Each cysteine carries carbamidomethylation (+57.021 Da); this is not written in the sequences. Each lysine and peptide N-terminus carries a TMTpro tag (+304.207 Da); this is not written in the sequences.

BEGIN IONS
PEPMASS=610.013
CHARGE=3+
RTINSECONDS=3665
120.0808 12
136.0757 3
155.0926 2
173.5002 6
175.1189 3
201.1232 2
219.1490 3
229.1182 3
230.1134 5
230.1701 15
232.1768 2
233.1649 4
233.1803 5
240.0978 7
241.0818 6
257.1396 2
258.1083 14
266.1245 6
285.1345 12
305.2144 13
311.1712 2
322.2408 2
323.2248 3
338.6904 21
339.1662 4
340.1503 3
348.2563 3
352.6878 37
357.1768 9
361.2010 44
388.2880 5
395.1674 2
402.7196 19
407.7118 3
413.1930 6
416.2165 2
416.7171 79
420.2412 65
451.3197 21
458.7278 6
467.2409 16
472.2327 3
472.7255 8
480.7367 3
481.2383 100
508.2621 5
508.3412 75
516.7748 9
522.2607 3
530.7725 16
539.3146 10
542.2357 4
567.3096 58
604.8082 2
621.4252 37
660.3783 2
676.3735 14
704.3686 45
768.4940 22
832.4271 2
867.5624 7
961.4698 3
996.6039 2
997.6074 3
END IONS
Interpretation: DFHQEVFLGK - 99%
Mods: only the fixed ones
Explained intensity: 78%
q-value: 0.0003
Protein: 45 kDa calcium-binding protein (Sdf4, Q91ZS3)
Protein positions: 75-84
Organism: Rattus norvegicus
Observed mass: 1827.017 Da
Peak annotations: y1 451.32; y2 508.34; y3 621.43; y4 768.49; y5 867.56; y6 996.60; b1 420.24; b2 567.31; b3 704.37; b3++ 352.69; b4 832.43; b4++ 416.72; b5 961.47; b5++ 481.24; b6++ 530.77; b4-H2O++ 407.71; b5-H2O++ 472.23; b5-NH3++ 472.73; b6-NH3++ 522.26; a2 539.31; a3 676.37; internal EV-CO 201.12; internal EV 229.12; internal QE-CO 230.11; internal QE-H2O 240.10; internal FH-CO 257.14; internal QE 258.11; internal HQ 266.12; internal FH 285.13; internal QEV-H2O 339.17; internal QEV 357.18; internal HQE 395.17; internal FHQ 413.19; internal FHQE 542.24; imm(F) 120.08; tag ion 305.21; y6 13C 997.61

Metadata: The sample under study is from Rattus norvegicus. Brain proteomes of two parental rat strains and 29 HXB/BXH recombinant inbred strains were profiled by TMT-based proteomics to map genetic regulation of protein expression. Runs are fractions of pooled TMT-labelled samples, so individual strains are mixed within each run. Digestion enzyme: trypsin. How were the spectra acquired? On Orbitrap Fusion, using HCD.